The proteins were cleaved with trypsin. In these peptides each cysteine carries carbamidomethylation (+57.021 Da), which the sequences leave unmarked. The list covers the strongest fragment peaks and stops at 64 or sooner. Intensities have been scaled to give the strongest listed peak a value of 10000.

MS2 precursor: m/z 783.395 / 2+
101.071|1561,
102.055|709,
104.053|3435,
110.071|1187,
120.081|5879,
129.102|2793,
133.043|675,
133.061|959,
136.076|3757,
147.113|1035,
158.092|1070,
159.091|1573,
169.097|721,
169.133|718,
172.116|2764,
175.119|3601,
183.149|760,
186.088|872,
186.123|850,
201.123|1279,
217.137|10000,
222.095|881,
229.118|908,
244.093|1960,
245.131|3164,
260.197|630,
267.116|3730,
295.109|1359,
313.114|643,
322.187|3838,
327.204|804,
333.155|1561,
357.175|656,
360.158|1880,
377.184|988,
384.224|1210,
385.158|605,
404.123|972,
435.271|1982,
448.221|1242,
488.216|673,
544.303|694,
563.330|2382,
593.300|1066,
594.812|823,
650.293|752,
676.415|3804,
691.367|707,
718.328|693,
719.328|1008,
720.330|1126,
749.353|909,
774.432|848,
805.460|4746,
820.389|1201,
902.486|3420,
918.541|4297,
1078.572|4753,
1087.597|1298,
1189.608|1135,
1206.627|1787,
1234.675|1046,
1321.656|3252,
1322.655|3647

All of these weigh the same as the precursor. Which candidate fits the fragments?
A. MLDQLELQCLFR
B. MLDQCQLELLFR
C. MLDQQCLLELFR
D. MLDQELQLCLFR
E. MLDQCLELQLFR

Pick E, MLDQCLELQLFR.

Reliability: 99%
Peak labels: 175.119 is y1 +R; 322.187 is y2 +F; 435.271 is y3 +L; 563.330 is y4 +Q; 676.415 is y5 +L; 805.460 is y6 +E; 918.541 is y7 +L; 1078.572 is y8 +C; 1206.627 is y9 +Q; 1321.656 is y10 +D; 245.131 is b2 +ML; 360.158 is b3 +D; 488.216 is b4 +Q; 158.092 is y1-NH3; 1189.608 is y9-NH3; 594.812 is y9-H2O++; 217.137 is a2; 201.123 is internal-LD-CO; 229.118 is internal-LD; 244.093 is internal-DQ; 357.175 is internal-LDQ; 404.123 is internal-DQC; 101.071 is Imm-Q; 102.055 is Imm-E; 104.053 is Imm-M; 120.081 is Imm-F; 133.043 is Imm-C(cam); 1322.655 is y10 13C